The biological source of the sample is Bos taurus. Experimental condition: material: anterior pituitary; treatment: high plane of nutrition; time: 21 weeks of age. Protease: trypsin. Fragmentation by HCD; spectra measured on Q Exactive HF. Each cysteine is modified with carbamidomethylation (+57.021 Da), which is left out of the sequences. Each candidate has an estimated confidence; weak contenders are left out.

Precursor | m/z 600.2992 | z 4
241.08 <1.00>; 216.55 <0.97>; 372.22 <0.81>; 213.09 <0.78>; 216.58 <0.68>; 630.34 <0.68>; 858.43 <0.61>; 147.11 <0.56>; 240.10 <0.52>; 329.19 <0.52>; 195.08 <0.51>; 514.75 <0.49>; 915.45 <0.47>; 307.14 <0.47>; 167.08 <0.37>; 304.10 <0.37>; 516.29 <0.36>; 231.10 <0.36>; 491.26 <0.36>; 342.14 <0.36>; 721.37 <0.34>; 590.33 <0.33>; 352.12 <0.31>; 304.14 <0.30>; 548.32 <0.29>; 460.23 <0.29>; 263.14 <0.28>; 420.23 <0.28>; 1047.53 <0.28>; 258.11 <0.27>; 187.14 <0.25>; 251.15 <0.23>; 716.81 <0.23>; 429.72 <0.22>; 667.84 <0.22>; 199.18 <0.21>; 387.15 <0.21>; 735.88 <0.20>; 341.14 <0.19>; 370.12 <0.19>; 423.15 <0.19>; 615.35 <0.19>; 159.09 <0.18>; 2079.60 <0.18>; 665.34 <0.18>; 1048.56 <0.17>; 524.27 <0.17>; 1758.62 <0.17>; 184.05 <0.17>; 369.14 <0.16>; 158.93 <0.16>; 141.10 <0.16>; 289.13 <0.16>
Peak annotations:
y1 147.11
a2 231.10
b2-H2O 241.08
y2-H2O 289.13
y2 307.14
internal EEQ-H2O 369.14
b3-H2O 370.12
internal EEQ 387.15
y3 420.23
y4 491.26
y9++ 524.27
y5 590.33
y6 721.37
y13++ 735.88
y9 1047.53
Likeliest peptide: EEEQEAVLHGTKPTQMVALCK, 90%
Modified residues: only the fixed ones
Elemental formula: C101H168N28O35S2
Theoretical neutral mass: 2397.1668 Da
Matched intensity: 27%
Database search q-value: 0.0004
Order taken from the database: E1-L8, H9-K12, P13-Q15